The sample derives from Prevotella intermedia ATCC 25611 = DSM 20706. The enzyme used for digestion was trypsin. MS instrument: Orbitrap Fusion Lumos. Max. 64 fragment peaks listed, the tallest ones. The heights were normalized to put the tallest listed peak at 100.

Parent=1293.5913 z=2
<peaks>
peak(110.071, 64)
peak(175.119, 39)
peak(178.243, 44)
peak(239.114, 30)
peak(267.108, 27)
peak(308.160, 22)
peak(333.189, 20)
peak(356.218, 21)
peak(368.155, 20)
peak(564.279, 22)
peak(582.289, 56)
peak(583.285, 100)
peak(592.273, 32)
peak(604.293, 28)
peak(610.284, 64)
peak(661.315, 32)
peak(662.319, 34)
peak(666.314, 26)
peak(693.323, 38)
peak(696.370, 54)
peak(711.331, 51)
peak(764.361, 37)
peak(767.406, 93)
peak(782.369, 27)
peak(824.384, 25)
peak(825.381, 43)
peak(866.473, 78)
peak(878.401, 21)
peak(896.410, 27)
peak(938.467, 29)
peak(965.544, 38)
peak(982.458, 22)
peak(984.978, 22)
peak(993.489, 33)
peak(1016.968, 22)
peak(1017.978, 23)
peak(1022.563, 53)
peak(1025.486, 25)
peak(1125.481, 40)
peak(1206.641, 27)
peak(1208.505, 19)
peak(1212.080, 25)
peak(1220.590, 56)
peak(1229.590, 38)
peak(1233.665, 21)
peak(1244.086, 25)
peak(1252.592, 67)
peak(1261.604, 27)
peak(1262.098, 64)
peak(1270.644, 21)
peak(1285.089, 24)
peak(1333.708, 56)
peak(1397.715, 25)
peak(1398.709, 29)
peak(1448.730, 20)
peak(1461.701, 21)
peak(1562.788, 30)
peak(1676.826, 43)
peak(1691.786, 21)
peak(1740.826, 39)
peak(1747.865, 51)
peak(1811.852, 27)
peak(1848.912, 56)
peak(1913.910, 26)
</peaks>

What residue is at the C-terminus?
Arginine (R).

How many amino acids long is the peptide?
It has 23 residues.

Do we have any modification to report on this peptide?
Affirmative: oxidation on M12 and oxidation on M14.

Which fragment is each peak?
y1 175.119
y3 333.189
y5 583.285
y6 696.370
y7 767.406
y8 866.473
y9 965.544
y13 1461.701
b5 610.284
b6 711.331
b7 782.369
b8 896.410
b10 1125.481
y13-64 1397.715
y16-64 1740.826
y17-64 1811.852
b5-18 592.273
b6-18 693.323
b7-18 764.361
b8-18 878.401
a5 582.289
prec-64^2+ 1261.604
prec-17^2+ 1285.089
EHT internal 368.155
imm. H 110.071
prec-64^2+ isotope 1262.098
y13-64 isotope 1398.709

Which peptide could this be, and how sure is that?
ETIEHTANNDTM(ox)TM(ox)VVALSYSAR - 0.99